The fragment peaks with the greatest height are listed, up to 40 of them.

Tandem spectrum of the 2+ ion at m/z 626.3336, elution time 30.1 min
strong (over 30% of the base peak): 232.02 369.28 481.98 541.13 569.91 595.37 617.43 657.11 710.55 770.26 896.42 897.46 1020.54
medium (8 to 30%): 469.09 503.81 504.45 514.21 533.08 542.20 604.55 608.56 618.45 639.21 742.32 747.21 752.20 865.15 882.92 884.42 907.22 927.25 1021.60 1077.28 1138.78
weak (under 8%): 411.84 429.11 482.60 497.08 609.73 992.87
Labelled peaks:
y2 232.02
y3 369.28
y4 481.98
y5 595.37
y6 710.55
y7 896.42
y9 2+ 541.13
y10 2+ 569.91
b6 657.11
b7 770.26
b9 1020.54
b10 1077.28
y8-H2O 2+ 503.81
b6-H2O 639.21
b7-H2O 752.20
a5 514.21
a7 742.32
prec-H2O 2+ 617.43
y7 13C 897.46
b9 13C 1021.60
Potential peptides:
- IGGQWDLIHGR (99%)
Explained intensity: 77%
Precursor neutral mass: 1250.653 Da
Order not fixed by the main ion series: G3-Q4

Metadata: The material is from Trichococcus patagoniensis. The proteins were cleaved with trypsin. Acquisition: CID on LTQ Orbitrap. MS2 resolution: low (0.5 m/z tolerance).